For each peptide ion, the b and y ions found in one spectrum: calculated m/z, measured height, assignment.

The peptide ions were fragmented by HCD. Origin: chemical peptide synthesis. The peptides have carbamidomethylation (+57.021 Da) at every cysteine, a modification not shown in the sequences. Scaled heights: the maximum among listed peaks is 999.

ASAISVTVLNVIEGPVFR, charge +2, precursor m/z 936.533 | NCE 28
159.08/9 "b2"
175.12/81 "y1"
230.11/120 "b3"
322.19/111 "y2"
343.20/181 "b4"
421.26/8 "y3"
430.23/97 "b5"
518.31/234 "y4"
529.30/80 "b6"
575.33/906 "y5"
630.35/90 "b7"
704.37/449 "y6"
729.41/98 "b8"
817.46/632 "y7"
842.50/65 "b9"
916.53/256 "y8"
956.54/52 "b10"
1030.57/801 "y9"
1055.61/215 "b11"
1143.65/999 "y10"
1168.69/30 "b12"
1242.72/350 "y11"
1297.74/20 "b13"
1343.77/722 "y12"
1442.84/130 "y13"
1529.87/241 "y14"

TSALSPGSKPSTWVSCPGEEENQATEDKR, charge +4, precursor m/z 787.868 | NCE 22
175.12/34 "y1"
189.09/120 "b2"
260.12/61 "b3"
303.21/59 "y2"
373.21/60 "b4"
415.22/24 "b9^2+"
424.22/79 "y7^2+"
460.24/271 "b5"
481.24/16 "y8^2+"
501.56/19 "y13^3+"
545.76/23 "y9^2+"
547.28/26 "y4"
554.91/19 "y14^3+"
700.36/48 "b14^2+"
701.35/48 "b8"
751.84/227 "y13^2+"
774.01/30 "y20^3+"
831.85/70 "y14^2+"
864.73/48 "y23^3+"
875.37/195 "y15^2+"
897.08/999 "y24^3+"
924.91/57 "y16^2+"
926.09/155 "y25^3+"
961.47/61 "y8"
963.78/36 "y26^3+"
987.46/128 "y27^3+"
1160.51/31 "y20^2+"

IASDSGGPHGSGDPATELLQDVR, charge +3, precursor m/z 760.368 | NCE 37
175.12/209 "y1"
185.13/354 "b2"
272.16/35 "b3"
274.19/999 "y2"
387.19/33 "b4"
389.21/110 "y3"
517.27/233 "y4"
630.36/354 "y5"
743.44/286 "y6"
822.37/35 "b9"
846.42/47 "y16^2+"
872.48/198 "y7"
903.44/27 "y18^2+"
946.96/37 "y19^2+"
973.53/229 "y8"
1023.45/23 "b12"
1044.57/54 "y9"
1047.99/73 "y21^2+"
1083.51/49 "y22^2+"
1138.48/176 "b13"
1141.62/366 "y10"
1313.67/42 "y12"
1400.70/44 "y13"
1457.72/117 "y14"

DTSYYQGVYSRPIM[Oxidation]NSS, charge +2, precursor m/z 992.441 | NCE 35
106.05/16 "y1"
193.08/73 "y2"
217.08/497 "b2"
304.11/504 "b3"
307.12/112 "y3"
454.16/196 "y4"
467.18/389 "b4"
630.24/227 "b5"
660.80/24 "b11^2+"
664.30/344 "y6"
758.30/43 "b6"
815.32/129 "b7"
820.40/264 "y7"
907.43/516 "y8"
914.39/27 "b8"
1070.49/999 "y9"
1169.56/163 "y10"
1226.58/757 "y11"
1320.59/179 "b11"
1354.64/245 "y12"
1517.71/73 "y13"

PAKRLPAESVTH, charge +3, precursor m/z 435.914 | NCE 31
156.08/999 "y1"
169.10/90 "b2"
227.15/25 "b4^2+"
257.12/292 "y2"
283.69/25 "b5^2+"
297.19/6 "b3"
332.22/29 "b6^2+"
356.19/33 "y3"
367.74/60 "b7^2+"
370.68/46 "y7^2+"
432.26/87 "b8^2+"
443.22/86 "y4"
453.29/42 "b4"
475.77/206 "b9^2+"
505.27/52 "y9^2+"
525.31/113 "b10^2+"
566.38/85 "b5"
569.32/301 "y10^2+"
572.27/62 "y5"
575.83/93 "b11^2+"
604.84/663 "y11^2+"
643.30/48 "y6"
734.47/17 "b7"
740.36/32 "y7"
863.51/26 "b8"
950.54/33 "b9"
1049.61/16 "b10"

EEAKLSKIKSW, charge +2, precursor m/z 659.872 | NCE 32
205.10/547 "y1"
259.09/411 "b2"
292.13/999 "y2"
330.13/124 "b3"
420.22/653 "y3"
458.22/84 "b4"
495.31/262 "y8^2+"
514.31/358 "b9^2+"
530.83/624 "y9^2+"
533.31/159 "y4"
557.83/414 "b10^2+"
571.31/334 "b5"
595.35/125 "y10^2+"
658.34/129 "b6"
661.40/165 "y5"
748.44/754 "y6"
786.44/153 "b7"
861.52/734 "y7"
899.52/426 "b8"
989.61/156 "y8"
1027.61/180 "b9"
1060.65/237 "y9"
1114.65/80 "b10"

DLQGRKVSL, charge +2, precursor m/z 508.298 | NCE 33
132.10/168 "y1"
219.13/462 "y2"
229.12/297 "b2"
318.20/21 "y3"
349.70/22 "b6^2+"
357.18/27 "b3"
394.24/355 "y7^2+"
399.24/427 "b7^2+"
442.75/199 "b8^2+"
446.30/22 "y4"
450.78/448 "y8^2+"
570.30/48 "b5"
602.40/46 "y5"
659.42/849 "y6"
698.39/443 "b6"
787.48/999 "y7"
797.46/251 "b7"
884.49/29 "b8"

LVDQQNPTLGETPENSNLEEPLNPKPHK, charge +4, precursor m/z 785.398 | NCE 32
147.11/210 "y1"
191.12/127 "y3^2+"
213.16/397 "b2"
284.17/194 "y2"
328.19/77 "b3"
381.22/999 "y3"
456.25/146 "b4"
465.78/148 "y8^2+"
509.32/60 "y4"
584.30/166 "b5"
606.37/602 "y5"
698.35/404 "b6"
720.42/187 "y6"
808.92/89 "y14^2+"
896.45/147 "b8"
921.97/254 "y16^2+"
930.55/601 "y8"
1059.59/152 "y9"
1065.53/101 "y19^2+"
1188.64/184 "y10"

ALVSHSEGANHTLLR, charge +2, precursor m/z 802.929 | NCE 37
175.12/206 "y1"
185.13/408 "b2"
288.20/115 "y2"
502.33/109 "y4"
549.29/100 "y10^2+"
617.82/130 "y11^2+"
661.33/85 "y12^2+"
753.44/112 "y6"
881.50/374 "y8"
1010.54/369 "y9"
1097.57/999 "y10"
1234.63/250 "y11"
1321.66/518 "y12"

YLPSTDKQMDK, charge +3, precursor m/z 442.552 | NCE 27
147.11/53 "y1"
261.12/10 "y4^2+"
262.14/31 "y2"
277.15/95 "b2"
325.17/6 "y5^2+"
393.18/21 "y3"
433.21/25 "y7^2+"
476.72/100 "y8^2+"
521.24/45 "y4"
525.25/999 "y9^2+"
581.79/66 "y10^2+"
590.27/25 "b10^2+"
649.33/34 "y5"
764.36/31 "y6"
865.41/75 "y7"
952.44/119 "y8"
1049.49/5 "y9"

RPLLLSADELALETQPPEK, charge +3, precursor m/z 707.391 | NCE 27
147.11/37 "y1"
254.16/23 "b2"
340.73/12 "b6^2+"
367.25/24 "b3"
373.21/77 "y3"
433.76/87 "b8^2+"
470.26/999 "y4"
480.33/47 "b4"
498.28/426 "b9^2+"
506.77/9 "y9^2+"
554.82/481 "b10^2+"
563.31/12 "y10^2+"
590.34/458 "b11^2+"
593.41/103 "b5"
598.32/113 "y5"
646.88/88 "b12^2+"
680.45/38 "b6"
699.37/453 "y6"
711.40/60 "b13^2+"
751.48/69 "b7"
761.93/35 "b14^2+"
828.41/596 "y7"
866.51/139 "b8"
941.49/478 "y8"
995.55/720 "b9"
1012.53/326 "y9"
1108.64/222 "b10"
1125.61/39 "y10"
1179.67/446 "b11"
1292.76/55 "b12"
1421.80/21 "b13"

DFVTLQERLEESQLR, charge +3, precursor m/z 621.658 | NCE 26
175.12/6 "y1"
263.10/289 "b2"
288.20/2 "y2"
362.17/60 "b3"
416.26/4 "y3"
463.22/30 "b4"
495.26/2 "b8^2+"
503.29/21 "y4"
515.79/23 "y8^2+"
576.30/5 "b5"
580.31/53 "y9^2+"
616.32/9 "b10^2+"
632.34/25 "y5"
644.34/194 "y10^2+"
700.88/240 "y11^2+"
751.40/999 "y12^2+"
761.38/16 "y6"
800.94/681 "y13^2+"
874.46/12 "y7"
874.47/12 "y14^2+"
989.51/2 "b8"

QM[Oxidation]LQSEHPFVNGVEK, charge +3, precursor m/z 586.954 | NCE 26
147.11/109 "y1"
276.10/98 "b2"
276.16/78 "y2"
389.19/107 "b3"
432.25/27 "y4"
435.69/52 "b7^2+"
445.24/498 "y8^2+"
513.77/188 "y9^2+"
517.24/20 "b4"
546.29/50 "y5"
578.29/109 "y10^2+"
621.81/999 "y11^2+"
645.36/80 "y6"
685.84/394 "y12^2+"
692.82/13 "b12^2+"
742.38/724 "y13^2+"
792.43/64 "y7"
806.87/19 "b14^2+"
815.90/73 "y14^2+"
870.38/39 "b7"
889.48/444 "y8"
1026.54/27 "y9"
1242.61/12 "y11"

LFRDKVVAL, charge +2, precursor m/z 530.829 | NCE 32
132.10/795 "y1"
203.14/737 "y2"
380.23/448 "b6^2+"
429.76/697 "b7^2+"
465.28/497 "b8^2+"
474.29/234 "y8^2+"
532.29/119 "b4"
660.38/479 "b5"
759.45/999 "b6"
858.52/908 "b7"
929.56/123 "b8"
947.57/149 "y8"